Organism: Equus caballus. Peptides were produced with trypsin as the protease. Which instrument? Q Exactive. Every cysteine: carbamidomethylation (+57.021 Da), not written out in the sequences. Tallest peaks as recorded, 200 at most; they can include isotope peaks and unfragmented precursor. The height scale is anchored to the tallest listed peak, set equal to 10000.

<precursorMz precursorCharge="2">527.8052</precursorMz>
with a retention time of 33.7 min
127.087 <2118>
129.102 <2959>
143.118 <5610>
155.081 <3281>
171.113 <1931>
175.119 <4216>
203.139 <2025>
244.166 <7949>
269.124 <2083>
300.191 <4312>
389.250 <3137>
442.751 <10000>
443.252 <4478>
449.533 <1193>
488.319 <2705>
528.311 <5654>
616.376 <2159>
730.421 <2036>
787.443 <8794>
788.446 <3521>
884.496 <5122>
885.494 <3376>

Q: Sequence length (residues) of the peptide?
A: Peptide length = 10 residues.

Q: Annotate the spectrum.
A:
175.119,y1 +R
389.250,y3 +TL
488.319,y4 +V
616.376,y5 +Q
730.421,y6 +N
787.443,y7 +G
884.496,y8 +P
442.751,y8++
171.113,b2 +VA
143.118,a2
127.087,internal PG-CO
155.081,internal PG
269.124,internal PGN
443.252,y8++ M+1
788.446,y7 M+1
885.494,y8 M+1

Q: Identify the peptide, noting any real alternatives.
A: VAPGNQVTLR (99%)

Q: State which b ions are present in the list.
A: b2.